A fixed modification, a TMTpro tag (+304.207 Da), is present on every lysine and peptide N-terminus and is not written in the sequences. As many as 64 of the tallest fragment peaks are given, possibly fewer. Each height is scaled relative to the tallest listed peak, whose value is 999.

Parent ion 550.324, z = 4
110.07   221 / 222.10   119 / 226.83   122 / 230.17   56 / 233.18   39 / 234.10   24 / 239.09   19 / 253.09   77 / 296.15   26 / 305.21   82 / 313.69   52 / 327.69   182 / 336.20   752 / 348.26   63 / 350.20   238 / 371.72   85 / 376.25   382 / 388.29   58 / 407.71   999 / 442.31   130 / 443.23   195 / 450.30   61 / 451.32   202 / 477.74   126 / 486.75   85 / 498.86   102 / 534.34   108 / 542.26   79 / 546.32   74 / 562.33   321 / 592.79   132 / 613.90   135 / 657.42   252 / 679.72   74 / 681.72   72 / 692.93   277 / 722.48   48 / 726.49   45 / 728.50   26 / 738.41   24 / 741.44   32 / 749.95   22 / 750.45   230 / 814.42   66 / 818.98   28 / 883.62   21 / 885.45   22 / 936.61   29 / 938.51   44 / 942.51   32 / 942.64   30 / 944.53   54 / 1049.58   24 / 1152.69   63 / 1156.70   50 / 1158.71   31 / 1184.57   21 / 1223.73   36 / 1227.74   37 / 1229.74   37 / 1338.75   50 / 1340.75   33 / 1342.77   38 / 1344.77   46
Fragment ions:
y1	451.32
y2	883.62
y2(2+)	442.31
y3(2+)	498.86
y5(2+)	613.90
y6(2+)	657.42
y7(2+)	692.93
y8(2+)	750.45
y9(2+)	818.98
y9(3+)	546.32
b1	376.25
b2	562.33
b3(2+)	350.20
b4	814.42
b4(2+)	407.71
b5	885.45
b5(2+)	443.23
b6(2+)	486.75
y8-H2O(2+)	741.44
b6-H2O(2+)	477.74
b7-H2O(2+)	542.26
b8-H2O	1184.57
b8-H2O(2+)	592.79
a1	348.26
a2	534.34
int. HD	253.09
Imm-H	110.07
whole tag	305.21
Likeliest peptide: AWHDASETIKK (confidence 99%)
Elemental formula: C81[13C]21H163N19[15N]6O27 | Protein's organism: Bdellovibrio bacteriovorus

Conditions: Sample origin: Bdellovibrio bacteriovorus HD100. Sample details: strain: HD100 and K-12 MG1655; material: cell pellet; genotype: wild type; medium: Ca/HEPES buffer. Proteolytic enzyme: trypsin. Instrument | Orbitrap Fusion Lumos.